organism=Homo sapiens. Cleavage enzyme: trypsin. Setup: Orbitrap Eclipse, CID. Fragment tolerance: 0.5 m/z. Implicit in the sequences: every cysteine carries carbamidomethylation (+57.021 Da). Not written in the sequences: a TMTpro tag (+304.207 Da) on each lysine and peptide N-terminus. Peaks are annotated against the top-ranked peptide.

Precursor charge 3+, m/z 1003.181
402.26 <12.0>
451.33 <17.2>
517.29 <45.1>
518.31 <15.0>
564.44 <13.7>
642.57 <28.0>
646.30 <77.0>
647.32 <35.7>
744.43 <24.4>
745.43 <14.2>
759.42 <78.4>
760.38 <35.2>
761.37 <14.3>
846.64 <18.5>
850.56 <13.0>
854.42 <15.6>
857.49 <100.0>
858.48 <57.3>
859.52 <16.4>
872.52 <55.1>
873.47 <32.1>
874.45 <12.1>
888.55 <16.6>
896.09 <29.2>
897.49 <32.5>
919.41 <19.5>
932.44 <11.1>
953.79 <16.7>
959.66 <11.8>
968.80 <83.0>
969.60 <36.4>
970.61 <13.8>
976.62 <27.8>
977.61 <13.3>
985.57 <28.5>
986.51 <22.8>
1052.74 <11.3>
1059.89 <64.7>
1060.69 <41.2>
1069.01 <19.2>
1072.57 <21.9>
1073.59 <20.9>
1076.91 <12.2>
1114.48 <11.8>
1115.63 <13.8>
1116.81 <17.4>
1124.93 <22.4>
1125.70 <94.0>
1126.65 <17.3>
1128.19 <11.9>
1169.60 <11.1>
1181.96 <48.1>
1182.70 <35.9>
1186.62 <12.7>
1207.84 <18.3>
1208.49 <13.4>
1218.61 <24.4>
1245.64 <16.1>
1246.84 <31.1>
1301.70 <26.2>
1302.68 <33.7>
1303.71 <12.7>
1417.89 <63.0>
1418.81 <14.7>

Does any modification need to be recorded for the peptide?
No modifications to list.

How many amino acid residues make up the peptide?
It contains 22 residues.

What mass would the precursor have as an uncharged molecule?
3006.521 Da, the result of (m/z minus 1.00728) times 3.

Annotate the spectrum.
402.26 = y3 +NIR | 517.29 = y4 +D | 646.30 = y5 +E | 759.42 = y6 +L | 872.52 = y7 +L | 985.57 = y8 +L | 1072.57 = y9 +S | 744.43 = b3 +EFY | 857.49 = b4 +L | 1301.70 = b8 | 968.80 = b13++ | 1069.01 = b15++ +SL | 1124.93 = b16++ +L | 1181.96 = b17++ +L | 959.66 = b13-H2O++ | 518.31 = y4 13C | 647.32 = y5 13C | 745.43 = b3 13C | 760.38 = y6 13C | 858.48 = b4 13C | 873.47 = y7 13C

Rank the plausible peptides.
EFYLFPTVFDENESLLLEDNIR
Certainty: 0.99

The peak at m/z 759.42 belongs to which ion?
The ion y6 gives the peak at m/z 759.42; it corresponds to the last 6 residues (LEDNIR), charge 1+.

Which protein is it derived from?
Ceruloplasmin (CP, P00450), residues 577 to 598.

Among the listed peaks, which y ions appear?
y3, y4, y5, y6, y7, y8 and y9.